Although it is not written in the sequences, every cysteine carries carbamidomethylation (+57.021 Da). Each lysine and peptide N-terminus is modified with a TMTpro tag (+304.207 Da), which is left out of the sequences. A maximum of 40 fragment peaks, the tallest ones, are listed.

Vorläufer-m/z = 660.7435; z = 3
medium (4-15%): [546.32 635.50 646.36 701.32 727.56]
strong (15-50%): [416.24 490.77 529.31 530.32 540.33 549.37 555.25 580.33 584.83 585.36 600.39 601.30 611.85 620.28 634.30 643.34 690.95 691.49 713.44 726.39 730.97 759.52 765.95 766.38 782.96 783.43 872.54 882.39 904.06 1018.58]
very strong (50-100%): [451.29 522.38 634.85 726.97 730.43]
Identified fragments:
y3 +QLR: 416.24
y4 +L: 529.31
y5 +A: 600.39
y6 +L: 713.44
b3 +SDL: 620.28
b8++: 549.37
b9++ +A: 584.83
b10++ +V: 634.85
b11++ +L: 690.95
b12++ +A: 726.39
b13++ +L: 783.43
b8-H2O++: 540.33
y5 isotope: 601.30
Candidate: SDLPPLGIAVLALQLR
Posterior probability: 0.90
Calculated monoisotopic mass: 1979.2104 Da | Error: -0.9 ppm | Protein match: Uncharacterized protein (KY5_5136, A0A291QF98) | Location: 92-107 | Protein's organism: Streptomyces formicae | Measured neutral mass: 1979.209 Da | Order taken from the database: S1-L3, P4-I8, Q14-R16

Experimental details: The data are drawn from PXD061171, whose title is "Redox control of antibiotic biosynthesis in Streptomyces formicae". Sample source (organism): Streptomyces formicae. Sample conditions: material: whole-cell biomass; medium: SFM agar; time: 5 days growth. The proteins underwent trypsin digestion. Acquisition details: instrument Orbitrap Eclipse, fragmentation CID. MS2 resolution: low (0.5 m/z tolerance).